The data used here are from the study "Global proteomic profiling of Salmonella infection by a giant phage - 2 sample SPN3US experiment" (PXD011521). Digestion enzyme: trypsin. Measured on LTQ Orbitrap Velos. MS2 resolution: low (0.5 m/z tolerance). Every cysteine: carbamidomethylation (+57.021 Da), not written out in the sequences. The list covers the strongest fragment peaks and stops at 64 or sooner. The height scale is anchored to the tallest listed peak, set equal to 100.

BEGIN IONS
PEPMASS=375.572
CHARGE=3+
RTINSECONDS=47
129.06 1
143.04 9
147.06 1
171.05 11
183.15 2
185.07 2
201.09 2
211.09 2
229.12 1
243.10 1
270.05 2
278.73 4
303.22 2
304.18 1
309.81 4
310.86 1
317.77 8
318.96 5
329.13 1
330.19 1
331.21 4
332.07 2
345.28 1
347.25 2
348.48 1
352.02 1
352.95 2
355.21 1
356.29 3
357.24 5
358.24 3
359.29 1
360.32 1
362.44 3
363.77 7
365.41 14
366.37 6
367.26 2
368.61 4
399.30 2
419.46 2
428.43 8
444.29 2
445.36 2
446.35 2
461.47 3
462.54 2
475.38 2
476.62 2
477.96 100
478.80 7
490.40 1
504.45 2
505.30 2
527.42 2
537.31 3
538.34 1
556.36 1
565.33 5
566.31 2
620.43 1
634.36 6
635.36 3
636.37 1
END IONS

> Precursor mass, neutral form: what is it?
1123.694 Da [(m/z − 1.00728) × 3].

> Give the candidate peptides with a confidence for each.
AVVEGIPALKK (confidence 0.99)

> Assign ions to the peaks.
m/z 143.04: a2
m/z 171.05: b2
m/z 278.73: y5++
m/z 363.77: y7++
m/z 428.43: y8++
m/z 477.96: y9++

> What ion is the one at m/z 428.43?
The signal at m/z 428.43 is annotated y8++: the last 8 residues (EGIPALKK), charge 2+.